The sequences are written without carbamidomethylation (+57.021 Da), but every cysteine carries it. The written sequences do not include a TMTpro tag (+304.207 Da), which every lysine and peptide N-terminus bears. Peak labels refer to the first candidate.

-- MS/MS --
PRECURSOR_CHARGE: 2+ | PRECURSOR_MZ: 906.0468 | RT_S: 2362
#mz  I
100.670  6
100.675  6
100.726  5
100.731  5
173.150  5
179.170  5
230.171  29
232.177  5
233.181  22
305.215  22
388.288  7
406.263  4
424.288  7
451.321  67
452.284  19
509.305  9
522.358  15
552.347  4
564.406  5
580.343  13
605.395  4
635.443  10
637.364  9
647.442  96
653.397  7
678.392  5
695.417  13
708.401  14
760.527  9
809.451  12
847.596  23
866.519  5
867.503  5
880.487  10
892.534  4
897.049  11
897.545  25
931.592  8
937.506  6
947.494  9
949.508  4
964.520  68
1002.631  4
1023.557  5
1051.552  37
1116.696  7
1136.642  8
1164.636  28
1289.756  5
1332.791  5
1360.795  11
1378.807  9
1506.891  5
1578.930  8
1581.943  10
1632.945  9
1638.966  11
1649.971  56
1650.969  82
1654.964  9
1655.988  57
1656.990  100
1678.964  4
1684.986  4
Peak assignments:
- y1, 451.32
- y3, 647.44
- y4, 760.53
- y6, 931.59
- y7, 1002.63
- y8 2+, 552.35
- b1, 452.28
- b2, 509.31
- b3, 580.34
- b4, 637.36
- b5, 708.40
- b6, 809.45
- b7, 880.49
- b8, 937.51
- b9, 1051.55
- b10, 1164.64
- a1, 424.29
- a9, 1023.56
- a10, 1136.64
- intact tag, 305.22
Assignment: FGAGATAGNIPVK - high
Molecular formula: C70[13C]14H137N17[15N]4O22; Precursor error: +10.6 ppm; Explained intensity: 36%; Bond coverage: 11 of 12; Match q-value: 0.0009; Protein's organism: Homo sapiens; Order taken from the database: P11-V12

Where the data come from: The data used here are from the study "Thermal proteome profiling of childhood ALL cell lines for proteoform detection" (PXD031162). Source species: Homo sapiens. The sample: material: cells; health: childhood B cell precursor acute lymphoblastic leukemia; extract: soluble protein after heat treatment; fraction: 56. Proteins were subjected to digestion with trypsin. Recorded with HCD fragmentation (instrument: Q Exactive HF).